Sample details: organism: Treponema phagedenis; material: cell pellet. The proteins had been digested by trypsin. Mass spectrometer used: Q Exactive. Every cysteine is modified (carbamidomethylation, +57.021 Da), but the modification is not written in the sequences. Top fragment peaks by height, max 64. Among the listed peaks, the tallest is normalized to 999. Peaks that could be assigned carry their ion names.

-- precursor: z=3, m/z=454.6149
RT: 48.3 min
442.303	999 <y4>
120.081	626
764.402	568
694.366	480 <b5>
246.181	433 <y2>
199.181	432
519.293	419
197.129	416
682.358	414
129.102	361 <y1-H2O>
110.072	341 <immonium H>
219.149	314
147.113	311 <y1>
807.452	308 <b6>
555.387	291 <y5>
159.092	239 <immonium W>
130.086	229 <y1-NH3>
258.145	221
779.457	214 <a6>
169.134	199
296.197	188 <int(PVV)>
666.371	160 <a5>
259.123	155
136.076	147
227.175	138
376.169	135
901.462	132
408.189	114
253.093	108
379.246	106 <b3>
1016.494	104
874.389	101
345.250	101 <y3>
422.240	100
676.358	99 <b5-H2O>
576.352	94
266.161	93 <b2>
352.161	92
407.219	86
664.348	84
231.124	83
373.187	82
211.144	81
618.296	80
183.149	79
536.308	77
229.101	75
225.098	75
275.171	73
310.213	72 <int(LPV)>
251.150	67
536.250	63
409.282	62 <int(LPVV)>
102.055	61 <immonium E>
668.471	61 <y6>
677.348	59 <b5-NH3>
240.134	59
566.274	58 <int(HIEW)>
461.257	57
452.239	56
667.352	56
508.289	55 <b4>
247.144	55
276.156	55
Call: KHIEWILPVVK, probability 0.99
Theoretical neutral mass: 1360.8231 Da
Error: -0.2 ppm
Bond coverage: 9 of 10